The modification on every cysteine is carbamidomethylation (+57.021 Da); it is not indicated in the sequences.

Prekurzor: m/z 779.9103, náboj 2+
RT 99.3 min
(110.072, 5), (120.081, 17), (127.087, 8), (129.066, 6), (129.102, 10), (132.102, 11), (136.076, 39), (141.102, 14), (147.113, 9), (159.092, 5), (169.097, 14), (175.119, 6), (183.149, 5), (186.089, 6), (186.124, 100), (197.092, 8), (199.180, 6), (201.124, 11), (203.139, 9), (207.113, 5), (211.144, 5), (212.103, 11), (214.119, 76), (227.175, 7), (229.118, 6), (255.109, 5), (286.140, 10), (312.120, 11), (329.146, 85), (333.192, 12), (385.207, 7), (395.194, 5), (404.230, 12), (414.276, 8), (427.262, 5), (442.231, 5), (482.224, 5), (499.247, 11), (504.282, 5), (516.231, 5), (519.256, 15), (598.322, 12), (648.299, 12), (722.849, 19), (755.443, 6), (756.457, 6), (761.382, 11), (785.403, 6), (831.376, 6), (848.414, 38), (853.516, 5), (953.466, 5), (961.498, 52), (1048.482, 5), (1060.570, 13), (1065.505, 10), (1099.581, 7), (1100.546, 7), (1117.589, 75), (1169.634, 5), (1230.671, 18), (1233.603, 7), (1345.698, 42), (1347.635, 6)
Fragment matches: 147.113 = y1, 333.192 = y2, 404.230 = y3, 519.256 = y4, 648.299 = y5, 761.382 = y6, 848.414 = y7, 961.498 = y8, 1060.570 = y9, 1117.589 = y10, 1230.671 = y11, 1345.698 = y12, 214.119 = b2, 329.146 = b3, 442.231 = b4, 499.247 = b5, 598.322 = b6, 129.102 = y1-H2O, 1099.581 = y10-H2O, 197.092 = b2-NH3, 312.120 = b3-NH3, 482.224 = b5-NH3, 186.124 = a2, 201.124 = internal-IS, 229.118 = internal-DI, 286.140 = internal-DIG, 385.207 = internal-VDIG, 159.092 = W immonium
Sequences that fit: {"NVDIGVISLEDAWK": "99%"}
Modifications: none | Molecular formula: C70H111N17O23 | Calculated monoisotopic mass: 1557.8039 Da | Precursor error: +1.4 ppm | Explained intensity: 69% | Cleavages seen: 12 of 13 | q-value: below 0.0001 | Observed mass: 1557.806 Da | Residues the ladder does not order: N1-V2

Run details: The sample derives from Methylocystis hydrogenophila. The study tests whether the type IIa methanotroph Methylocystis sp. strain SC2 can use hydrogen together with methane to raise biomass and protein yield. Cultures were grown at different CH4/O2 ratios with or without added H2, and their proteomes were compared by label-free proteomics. Conditions of this sample: strain: SC2; material: cells. The peptides come from proteins digested with trypsin. The data come from Q Exactive.